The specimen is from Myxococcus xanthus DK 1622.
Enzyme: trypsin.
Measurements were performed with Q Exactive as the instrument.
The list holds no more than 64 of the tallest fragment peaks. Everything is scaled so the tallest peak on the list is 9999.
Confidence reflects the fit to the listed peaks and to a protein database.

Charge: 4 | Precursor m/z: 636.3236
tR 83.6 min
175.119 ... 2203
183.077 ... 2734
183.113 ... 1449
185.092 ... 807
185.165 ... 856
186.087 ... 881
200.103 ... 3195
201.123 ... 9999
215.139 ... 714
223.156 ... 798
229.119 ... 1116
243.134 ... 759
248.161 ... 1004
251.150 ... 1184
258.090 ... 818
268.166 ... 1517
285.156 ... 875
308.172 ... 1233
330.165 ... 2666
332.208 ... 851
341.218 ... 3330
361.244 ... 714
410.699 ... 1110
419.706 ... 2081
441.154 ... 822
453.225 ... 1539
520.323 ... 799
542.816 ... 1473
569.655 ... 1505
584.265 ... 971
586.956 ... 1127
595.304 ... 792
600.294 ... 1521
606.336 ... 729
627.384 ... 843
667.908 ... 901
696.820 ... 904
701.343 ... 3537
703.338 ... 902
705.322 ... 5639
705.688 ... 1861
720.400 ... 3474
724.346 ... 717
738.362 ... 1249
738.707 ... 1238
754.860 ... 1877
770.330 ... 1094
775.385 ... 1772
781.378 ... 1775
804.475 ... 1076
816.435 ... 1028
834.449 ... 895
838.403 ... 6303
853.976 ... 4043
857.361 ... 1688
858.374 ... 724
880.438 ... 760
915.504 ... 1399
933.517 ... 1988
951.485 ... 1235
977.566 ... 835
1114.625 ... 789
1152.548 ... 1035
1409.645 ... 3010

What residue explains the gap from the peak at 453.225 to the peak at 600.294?
The gap is 147.069, which matches phenylalanine (F), residue mass 147.068.

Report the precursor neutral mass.
2541.265 Da [(m/z − 1.00728) × 4].

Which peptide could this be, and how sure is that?
- SLEVGQGLHIVPC(+57.02)NSIHTFFMR [0.99]

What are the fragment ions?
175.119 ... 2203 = y1
183.077 ... 2734 = ?
183.113 ... 1449 = b2-H2O
185.092 ... 807 = ?
185.165 ... 856 = ?
186.087 ... 881 = int GQ
200.103 ... 3195 = ?
201.123 ... 9999 = b2
215.139 ... 714 = int LE-CO
223.156 ... 798 = int LH-CO
229.119 ... 1116 = int EV
243.134 ... 759 = int LE
248.161 ... 1004 = ?
251.150 ... 1184 = int LH
258.090 ... 818 = int PC(+57.02)
268.166 ... 1517 = ?
285.156 ... 875 = int VGQ
308.172 ... 1233 = int GLH
330.165 ... 2666 = b3
332.208 ... 851 = ?
341.218 ... 3330 = ?
361.244 ... 714 = ?
410.699 ... 1110 = y6-H2O++
419.706 ... 2081 = y6++
441.154 ... 822 = ?
453.225 ... 1539 = y3
520.323 ... 799 = ?
542.816 ... 1473 = ?
569.655 ... 1505 = ?
584.265 ... 971 = ?
586.956 ... 1127 = y14+++
595.304 ... 792 = ?
600.294 ... 1521 = y4
606.336 ... 729 = ?
627.384 ... 843 = ?
667.908 ... 901 = ?
696.820 ... 904 = y11-NH3++
701.343 ... 3537 = y5
703.338 ... 902 = ?
705.322 ... 5639 = y11++
705.688 ... 1861 = ?
720.400 ... 3474 = ?
724.346 ... 717 = ?
738.362 ... 1249 = ?
738.707 ... 1238 = ?
754.860 ... 1877 = y12++
770.330 ... 1094 = ?
775.385 ... 1772 = ?
781.378 ... 1775 = ?
804.475 ... 1076 = ?
816.435 ... 1028 = ?
834.449 ... 895 = ?
838.403 ... 6303 = y6
853.976 ... 4043 = ?
857.361 ... 1688 = ?
858.374 ... 724 = ?
880.438 ... 760 = ?
915.504 ... 1399 = ?
933.517 ... 1988 = ?
951.485 ... 1235 = y7
977.566 ... 835 = ?
1114.625 ... 789 = ?
1152.548 ... 1035 = y9
1409.645 ... 3010 = y11

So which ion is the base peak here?
Ion b2 is the peak at m/z 201.123: the first 2 residues (SL), charge 1+.

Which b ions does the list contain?
b2 and b3.